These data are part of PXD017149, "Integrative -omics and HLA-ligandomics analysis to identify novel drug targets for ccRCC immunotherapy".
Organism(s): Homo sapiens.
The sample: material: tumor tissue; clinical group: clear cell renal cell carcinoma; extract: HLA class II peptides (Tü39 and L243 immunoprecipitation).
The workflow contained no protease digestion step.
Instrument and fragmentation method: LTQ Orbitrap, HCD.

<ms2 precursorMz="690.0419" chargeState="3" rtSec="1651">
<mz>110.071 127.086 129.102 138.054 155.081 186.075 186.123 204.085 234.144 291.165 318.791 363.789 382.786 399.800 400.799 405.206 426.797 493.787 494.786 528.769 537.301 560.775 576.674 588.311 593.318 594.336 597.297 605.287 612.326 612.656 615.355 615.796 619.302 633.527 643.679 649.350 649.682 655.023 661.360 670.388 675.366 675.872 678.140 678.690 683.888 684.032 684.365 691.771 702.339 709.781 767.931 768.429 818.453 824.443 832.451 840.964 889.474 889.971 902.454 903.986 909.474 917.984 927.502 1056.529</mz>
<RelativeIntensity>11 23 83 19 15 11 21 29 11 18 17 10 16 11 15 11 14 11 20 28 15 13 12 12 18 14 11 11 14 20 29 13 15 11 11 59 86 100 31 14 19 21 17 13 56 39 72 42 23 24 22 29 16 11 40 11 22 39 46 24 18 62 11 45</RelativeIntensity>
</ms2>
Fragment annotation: immonium H at 110.071; y2+ at 234.144; y3+ at 291.165; y4+ at 405.206; b8++ at 493.787; b9++ at 537.301; int(PAENGK) at 597.297; y6+ at 605.287; b10++ at 615.355; b11-NH3++ at 675.366; b11-NH3++ iso1 at 675.872; b11++ at 683.888; p-H2O+++ at 684.032; p-NH3+++ at 684.365; y7+ at 702.339; b13++ at 767.931; b13++ iso1 at 768.429; b14++ at 832.451; b15++ at 889.474; b15++ iso1 at 889.971; b16-NH3++ at 909.474; b16++ at 917.984
Proposed peptide: RTPKIQVYSRHPAENGKS (very strong, 99%)
Mods: none
Calculated mass: 2067.0974 Da
Error: +3.1 ppm
Share of listed intensity explained: 36%
Bond coverage: 9 of 17
Residues whose order the peaks leave open: R1-Y8, K17-S18